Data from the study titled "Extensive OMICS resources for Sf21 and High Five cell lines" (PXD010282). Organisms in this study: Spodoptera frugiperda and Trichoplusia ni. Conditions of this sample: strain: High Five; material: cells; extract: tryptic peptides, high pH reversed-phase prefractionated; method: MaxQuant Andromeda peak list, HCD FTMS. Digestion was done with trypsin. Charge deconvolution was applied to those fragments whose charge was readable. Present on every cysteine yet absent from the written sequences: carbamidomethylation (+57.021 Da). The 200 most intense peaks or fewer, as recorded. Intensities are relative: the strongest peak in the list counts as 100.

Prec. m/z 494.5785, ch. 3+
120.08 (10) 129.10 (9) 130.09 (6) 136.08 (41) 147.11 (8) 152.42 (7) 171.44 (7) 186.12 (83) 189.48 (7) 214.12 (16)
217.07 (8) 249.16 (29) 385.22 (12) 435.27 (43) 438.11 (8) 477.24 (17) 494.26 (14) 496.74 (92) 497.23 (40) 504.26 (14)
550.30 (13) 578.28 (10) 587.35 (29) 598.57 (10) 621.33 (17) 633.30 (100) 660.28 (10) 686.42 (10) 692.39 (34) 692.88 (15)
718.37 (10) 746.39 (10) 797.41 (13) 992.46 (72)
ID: NVIYPFDHYWK [very high]
PTMs: none | Matched intensity: 42% | Backbone bonds with an ion: 3 of 10 | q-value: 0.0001 | Protein match: Serine/threonine-protein kinase RIO3 (LOC113503679, A0A7E5WLA3) | Species: Trichoplusia ni | Observed mass: 1480.714 Da
Fragment ions: 147.11 [y1], 992.46 [y7], 496.74 [y7²⁺], 214.12 [b2], 129.10 [y1-H2O], 130.09 [y1-NH3], 186.12 [a2], 660.28 [internal PFDHY], 120.08 [immonium F], 136.08 [immonium Y]